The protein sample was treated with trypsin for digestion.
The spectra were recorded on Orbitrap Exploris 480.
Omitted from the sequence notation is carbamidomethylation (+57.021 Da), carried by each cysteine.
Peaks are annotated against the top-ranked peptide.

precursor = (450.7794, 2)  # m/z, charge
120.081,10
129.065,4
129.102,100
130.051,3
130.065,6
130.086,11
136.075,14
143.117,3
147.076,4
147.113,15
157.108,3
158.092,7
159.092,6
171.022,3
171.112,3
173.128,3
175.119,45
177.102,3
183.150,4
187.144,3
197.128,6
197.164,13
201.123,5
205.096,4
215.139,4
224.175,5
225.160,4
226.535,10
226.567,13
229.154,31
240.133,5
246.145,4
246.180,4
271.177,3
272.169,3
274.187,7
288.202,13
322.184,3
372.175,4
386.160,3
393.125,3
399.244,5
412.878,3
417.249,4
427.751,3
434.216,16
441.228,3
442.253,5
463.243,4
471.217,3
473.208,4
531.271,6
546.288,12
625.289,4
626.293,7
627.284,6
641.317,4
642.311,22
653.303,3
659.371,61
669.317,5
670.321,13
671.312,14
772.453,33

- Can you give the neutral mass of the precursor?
  Evaluating 2 × (m/z − 1.00728) gives 899.544 Da.

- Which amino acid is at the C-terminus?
  R, that is, arginine.

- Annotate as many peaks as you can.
  175.119: y1
288.202: y2
417.249: y3
546.288: y4
659.371: y5
772.453: y6
157.108: y1-H2O
158.092: y1-NH3
271.177: y2-NH3
224.175: b2-H2O
225.160: b2-NH3
372.175: internal-LEE

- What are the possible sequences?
  #1 KLLEELR 90%
#2 KIIEELR 10%
Mass alone cannot separate the I and L versions.

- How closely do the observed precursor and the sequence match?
  Against the calculated m/z of 450.7793, the error is +0.3 ppm.

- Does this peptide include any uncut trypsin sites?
  Cleavage was missed after K1, for a total of 1.